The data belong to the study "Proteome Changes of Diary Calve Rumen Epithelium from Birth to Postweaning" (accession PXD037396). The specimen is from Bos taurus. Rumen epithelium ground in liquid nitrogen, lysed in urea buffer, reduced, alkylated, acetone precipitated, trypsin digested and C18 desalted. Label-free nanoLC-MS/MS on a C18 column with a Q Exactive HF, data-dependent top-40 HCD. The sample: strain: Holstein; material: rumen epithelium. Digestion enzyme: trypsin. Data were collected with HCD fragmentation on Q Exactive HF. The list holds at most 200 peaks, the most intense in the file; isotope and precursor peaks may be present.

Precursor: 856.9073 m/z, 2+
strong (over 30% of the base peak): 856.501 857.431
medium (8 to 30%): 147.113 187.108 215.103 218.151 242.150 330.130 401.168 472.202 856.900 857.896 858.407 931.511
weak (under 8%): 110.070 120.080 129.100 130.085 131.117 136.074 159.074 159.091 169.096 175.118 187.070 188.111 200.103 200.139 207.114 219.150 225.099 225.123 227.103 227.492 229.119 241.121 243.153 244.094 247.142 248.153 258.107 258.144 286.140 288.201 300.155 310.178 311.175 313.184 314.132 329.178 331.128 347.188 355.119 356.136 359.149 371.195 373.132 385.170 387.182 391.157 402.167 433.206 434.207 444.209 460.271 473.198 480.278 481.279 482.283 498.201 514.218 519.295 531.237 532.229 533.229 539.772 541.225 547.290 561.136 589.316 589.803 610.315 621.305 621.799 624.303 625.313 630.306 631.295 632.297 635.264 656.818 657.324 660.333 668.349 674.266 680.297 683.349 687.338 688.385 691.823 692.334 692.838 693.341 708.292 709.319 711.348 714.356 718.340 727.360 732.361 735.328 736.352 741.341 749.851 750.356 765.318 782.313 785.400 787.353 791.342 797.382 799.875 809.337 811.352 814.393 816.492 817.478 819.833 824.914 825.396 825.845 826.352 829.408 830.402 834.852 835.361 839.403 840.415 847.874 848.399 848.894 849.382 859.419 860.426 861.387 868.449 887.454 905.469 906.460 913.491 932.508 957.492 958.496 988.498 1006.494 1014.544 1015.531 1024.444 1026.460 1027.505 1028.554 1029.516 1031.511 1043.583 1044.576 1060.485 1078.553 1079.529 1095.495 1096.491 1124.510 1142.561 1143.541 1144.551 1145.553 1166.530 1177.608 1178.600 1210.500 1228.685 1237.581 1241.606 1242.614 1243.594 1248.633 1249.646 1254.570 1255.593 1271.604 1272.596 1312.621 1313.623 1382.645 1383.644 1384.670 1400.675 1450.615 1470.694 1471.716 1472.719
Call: DVDAAYM(ox)N(deam)KVELEAK
Probability: 98%
Modified residues: oxidation on M7 and deamidation on N8
Chemical formula: C73H117N17O28S
Calculated mass: 1711.7975 Da
Error: +1.5 ppm
Share of listed intensity explained: 35%
Residues whose order the peaks leave open: D1-V2
Peak labels: 129.100 -> y1-H2O+, 130.085 -> y1-NH3+, 136.074 -> imm(Y), 147.113 -> y1+, 159.074 -> int. DA-CO, 187.070 -> int. DA, 187.108 -> a2+, 188.111 -> a2+ M+1, 200.139 -> y2-H2O+, 215.103 -> b2+, 218.151 -> y2+, 229.119 -> int. VE, 258.107 -> int. DAA, 286.140 -> int. VDA, 329.178 -> y3-H2O+, 330.130 -> b3+, 347.188 -> y3+, 401.168 -> b4+, 402.167 -> b4+ M+1, 444.209 -> a5+, 460.271 -> y4+, 472.202 -> b5+, 539.772 -> y9++, 589.316 -> y5+, 621.305 -> y10++, 635.264 -> b6+, 656.818 -> y11++, 657.324 -> y11++ M+1, 683.349 -> y12-H2O++, 688.385 -> y6+, 692.334 -> y12++, 692.838 -> y12++ M+1, 693.341 -> y12++ M+2, 741.341 -> y13-NH3++, 749.851 -> y13++, 750.356 -> y13++ M+1, 782.313 -> b7+, 816.492 -> y7+, 848.399 -> p-NH3++, 848.894 -> p-NH3++ M+1, 856.900 -> p++, 913.491 -> y8-H2O+, 931.511 -> y8+, 932.508 -> y8+ M+1, 1014.544 -> y9-CH4SO+, 1060.485 -> b10-CH4SO+, 1078.553 -> y9+, 1096.491 -> a10+, 1124.510 -> b10+, 1177.608 -> y10-CH4SO+, 1241.606 -> y10+, 1242.614 -> y10+ M+1, 1312.621 -> y11+, 1313.623 -> y11+ M+1